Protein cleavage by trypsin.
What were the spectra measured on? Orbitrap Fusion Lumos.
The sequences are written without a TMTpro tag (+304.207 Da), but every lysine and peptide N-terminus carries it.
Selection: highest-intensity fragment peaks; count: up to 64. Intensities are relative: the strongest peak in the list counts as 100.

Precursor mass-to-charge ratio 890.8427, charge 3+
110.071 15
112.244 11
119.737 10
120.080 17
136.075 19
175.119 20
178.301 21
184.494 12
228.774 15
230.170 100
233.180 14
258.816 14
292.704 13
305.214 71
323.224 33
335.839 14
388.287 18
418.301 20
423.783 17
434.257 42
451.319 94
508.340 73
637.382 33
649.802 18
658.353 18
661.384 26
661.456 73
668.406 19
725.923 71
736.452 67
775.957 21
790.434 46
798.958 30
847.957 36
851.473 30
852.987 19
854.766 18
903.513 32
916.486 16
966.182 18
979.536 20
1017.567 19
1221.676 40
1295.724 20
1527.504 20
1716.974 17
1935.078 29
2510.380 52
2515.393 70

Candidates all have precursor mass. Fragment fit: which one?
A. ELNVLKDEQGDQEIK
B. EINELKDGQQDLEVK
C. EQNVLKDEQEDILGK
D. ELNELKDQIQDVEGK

Answer: D
The b and y ions that match come to 3 for A, 7 for B, 3 for C and 14 for D.

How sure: almost certain
Interpreted peaks: 451.319 y1, 508.340 y2, 305.214 tag ion, 725.923 b7 2+, 736.452 y4, 790.434 b4, 434.257 b1, 637.382 y3, 903.513 b5, 851.473 y5, 1935.078 b11, 661.384 b3, 979.536 y6, 1017.567 b12 2+, 668.406 b6 2+